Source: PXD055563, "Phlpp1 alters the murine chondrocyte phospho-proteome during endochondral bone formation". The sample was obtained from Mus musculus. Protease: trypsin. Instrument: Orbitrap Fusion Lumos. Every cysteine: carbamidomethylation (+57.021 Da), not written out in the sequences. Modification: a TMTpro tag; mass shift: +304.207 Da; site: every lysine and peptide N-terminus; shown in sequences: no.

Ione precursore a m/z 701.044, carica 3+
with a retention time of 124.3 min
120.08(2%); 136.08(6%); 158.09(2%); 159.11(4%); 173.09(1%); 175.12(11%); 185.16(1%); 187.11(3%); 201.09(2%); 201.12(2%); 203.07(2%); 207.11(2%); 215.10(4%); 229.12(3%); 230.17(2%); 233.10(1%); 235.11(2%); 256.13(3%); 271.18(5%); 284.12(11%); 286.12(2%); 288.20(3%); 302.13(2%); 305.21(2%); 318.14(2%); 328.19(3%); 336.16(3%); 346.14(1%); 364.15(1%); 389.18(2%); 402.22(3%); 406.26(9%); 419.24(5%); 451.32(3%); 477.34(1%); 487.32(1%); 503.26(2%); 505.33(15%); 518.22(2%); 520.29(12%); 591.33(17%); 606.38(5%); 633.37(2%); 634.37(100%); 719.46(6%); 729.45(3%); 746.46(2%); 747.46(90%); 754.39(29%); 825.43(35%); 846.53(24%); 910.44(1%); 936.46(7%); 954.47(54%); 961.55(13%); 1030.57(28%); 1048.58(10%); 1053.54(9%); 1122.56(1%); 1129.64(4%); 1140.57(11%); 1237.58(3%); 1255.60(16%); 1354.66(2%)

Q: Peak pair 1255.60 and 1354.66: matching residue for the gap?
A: Measured gap 99.06 versus residue mass 99.07: a match to valine (V).

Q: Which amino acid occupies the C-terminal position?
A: Residue: arginine (R).

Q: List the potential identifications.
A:
* TVEIVDSVEAYATMLR, confident

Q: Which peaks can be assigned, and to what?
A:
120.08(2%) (none); 136.08(6%) (imm(Y)); 158.09(2%) (y1-NH3); 159.11(4%) (int(SV-CO)); 173.09(1%) (int(AT)); 175.12(11%) (y1); 185.16(1%) (none); 187.11(3%) (int(SV)); 201.09(2%) (int(EA)); 201.12(2%) (int(VE-CO)); 203.07(2%) (int(DS)); 207.11(2%) (int(AY-CO)); 215.10(4%) (int(VD)); 229.12(3%) (int(VE)); 230.17(2%) (none); 233.10(1%) (int(TM)); 235.11(2%) (int(AY)); 256.13(3%) (none); 271.18(5%) (y2-NH3); 284.12(11%) (int(VDS-H2O)); 286.12(2%) (none); 288.20(3%) (y2); 302.13(2%) (int(VDS)); 305.21(2%) (intact tag); 318.14(2%) (int(YAT-H2O)); 328.19(3%) (int(IVD)); 336.16(3%) (int(YAT)); 346.14(1%) (int(EAY-H2O)); 364.15(1%) (int(EAY)); 389.18(2%) (none); 402.22(3%) (y3-NH3); 406.26(9%) (b1); 419.24(5%) (y3); 451.32(3%) (none); 477.34(1%) (a2); 487.32(1%) (b2-H2O); 503.26(2%) (y4-NH3); 505.33(15%) (b2); 518.22(2%) (none); 520.29(12%) (y4); 591.33(17%) (y5); 606.38(5%) (a3); 633.37(2%) (none); 634.37(100%) (b3); 719.46(6%) (a4); 729.45(3%) (b4-H2O); 746.46(2%) (none); 747.46(90%) (b4); 754.39(29%) (y6); 825.43(35%) (y7); 846.53(24%) (b5); 910.44(1%) (none); 936.46(7%) (y8-H2O); 954.47(54%) (y8); 961.55(13%) (b6); 1030.57(28%) (b7-H2O); 1048.58(10%) (b7); 1053.54(9%) (y9); 1122.56(1%) (y10-H2O); 1129.64(4%) (b8-H2O); 1140.57(11%) (y10); 1237.58(3%) (y11-H2O); 1255.60(16%) (y11); 1354.66(2%) (y12)